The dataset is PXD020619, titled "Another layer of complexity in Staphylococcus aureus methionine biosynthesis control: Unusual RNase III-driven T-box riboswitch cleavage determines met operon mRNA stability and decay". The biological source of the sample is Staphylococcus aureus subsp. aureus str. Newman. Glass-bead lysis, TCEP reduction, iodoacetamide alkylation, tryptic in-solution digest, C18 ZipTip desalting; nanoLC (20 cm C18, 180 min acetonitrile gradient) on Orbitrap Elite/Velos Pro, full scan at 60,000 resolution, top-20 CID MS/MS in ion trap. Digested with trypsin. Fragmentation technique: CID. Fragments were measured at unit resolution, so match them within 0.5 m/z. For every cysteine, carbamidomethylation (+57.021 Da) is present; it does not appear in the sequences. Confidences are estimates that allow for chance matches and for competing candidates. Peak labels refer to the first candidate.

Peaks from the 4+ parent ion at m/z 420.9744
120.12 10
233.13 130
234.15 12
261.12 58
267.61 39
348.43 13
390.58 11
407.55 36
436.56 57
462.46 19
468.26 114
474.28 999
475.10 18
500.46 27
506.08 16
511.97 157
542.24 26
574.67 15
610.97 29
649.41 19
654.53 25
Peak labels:
* 267.61 = y5^2+
* 542.24 = y10^2+
* 610.97 = y11^2+
* 654.53 = y12^2+
* 474.28 = y13^3+
* 511.97 = y14^3+
* 261.12 = b2
* 468.26 = y13-18^3+
* 233.13 = a2
Top hit: FLLSHGFVMDGEGK[Label:13C(6)15N(2)]K[Label:13C(6)15N(2)] (0.99)
Modifications: a heavy SILAC label on K14 and a heavy SILAC label on K15
Theoretical neutral mass: 1679.8676 Da
Precursor error: +0.5 ppm
Share of listed intensity explained: 86%
Backbone bonds with an ion: 6 of 14
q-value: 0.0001
Protein: Isoleucine--tRNA ligase (ileS, A6QG93)
Taxon: Staphylococcus aureus
Observed mass: 1679.868 Da
Order not shown by the fragments: G6-D10, G11-K15